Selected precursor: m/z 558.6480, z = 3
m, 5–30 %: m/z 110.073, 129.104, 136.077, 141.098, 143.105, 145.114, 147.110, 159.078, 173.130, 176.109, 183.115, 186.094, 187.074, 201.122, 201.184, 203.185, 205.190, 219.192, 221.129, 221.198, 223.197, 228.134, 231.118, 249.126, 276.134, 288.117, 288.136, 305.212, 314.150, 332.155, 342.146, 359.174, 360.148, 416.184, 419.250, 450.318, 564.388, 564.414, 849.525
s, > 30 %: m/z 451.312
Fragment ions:
451.312: y1
564.414: y2
849.525: y5
249.126: b2
332.155: b3-H2O
221.129: a2
288.117: int(TGE)
305.212: intact tag
Peptide: FTTVQFTGEVLK(itraq8)
Conf.: 0.60
Also possible: something else (0.40)
Observed mass: 1672.922 Da

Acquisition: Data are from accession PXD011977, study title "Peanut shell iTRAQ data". Organism: Arachis hypogaea. Conditions of this sample: run type: fraction series; material: shell; extract: high-pH reversed-phase peptide fraction; itraq channels: mixed treatment conditions. Proteolysis: trypsin. Recorded on TripleTOF 5600.